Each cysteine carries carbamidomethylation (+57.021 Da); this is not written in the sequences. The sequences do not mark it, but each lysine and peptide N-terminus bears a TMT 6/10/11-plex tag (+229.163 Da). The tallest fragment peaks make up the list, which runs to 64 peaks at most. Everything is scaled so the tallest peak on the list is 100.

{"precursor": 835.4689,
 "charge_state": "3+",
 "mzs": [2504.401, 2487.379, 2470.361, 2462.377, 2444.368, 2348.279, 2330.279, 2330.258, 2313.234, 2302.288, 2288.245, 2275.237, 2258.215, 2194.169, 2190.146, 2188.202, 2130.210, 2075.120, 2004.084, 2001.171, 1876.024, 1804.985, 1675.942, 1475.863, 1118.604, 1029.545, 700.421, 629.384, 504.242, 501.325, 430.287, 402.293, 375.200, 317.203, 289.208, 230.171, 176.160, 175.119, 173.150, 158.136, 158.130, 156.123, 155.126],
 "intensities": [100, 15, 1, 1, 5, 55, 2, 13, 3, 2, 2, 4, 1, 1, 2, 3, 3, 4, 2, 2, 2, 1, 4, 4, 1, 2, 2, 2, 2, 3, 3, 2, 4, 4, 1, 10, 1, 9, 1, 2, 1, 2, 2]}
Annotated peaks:
175.119	y1
375.200	y3
504.242	y4
1118.604	y7
1475.863	y8
1675.942	y10
1804.985	y11
1876.024	y12
2004.084	y13
2075.120	y14
2188.202	y15
317.203	b1
430.287	b2
501.325	b3
629.384	b4
700.421	b5
1029.545	b8
2001.171	b12
2130.210	b13
2330.279	b15
289.208	a1
402.293	a2
2302.288	a15
2504.401	prec
230.171	whole tag
Peptide candidates:
  SLAQAEAEKQKEEAER	99%
Mods: only the fixed ones; Elemental formula: C98[13C]12H185N26[15N]3O36; Calculated monoisotopic mass: 2503.3851 Da; Precursor error: -0.1 ppm; Bond coverage: 11 of 15; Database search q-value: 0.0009; Protein: Plectin (PLEC, Q15149); Taxon: Homo sapiens; Measured neutral mass: 2503.385 Da; Order not fixed by the main ion series: A7-E8, Q10-E12, A14-E15

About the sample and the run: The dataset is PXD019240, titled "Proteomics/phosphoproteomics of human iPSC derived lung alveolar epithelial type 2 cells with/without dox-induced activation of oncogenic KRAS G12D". Organism(s): Homo sapiens. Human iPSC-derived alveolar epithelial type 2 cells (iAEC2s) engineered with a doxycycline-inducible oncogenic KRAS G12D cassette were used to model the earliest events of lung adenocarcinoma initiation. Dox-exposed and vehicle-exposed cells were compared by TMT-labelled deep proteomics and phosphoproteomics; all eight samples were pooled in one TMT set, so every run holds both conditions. Digestion of the proteins employed trypsin. Instrument of acquisition: Q Exactive HF-X. Note that fragments of known charge are reported as if singly charged.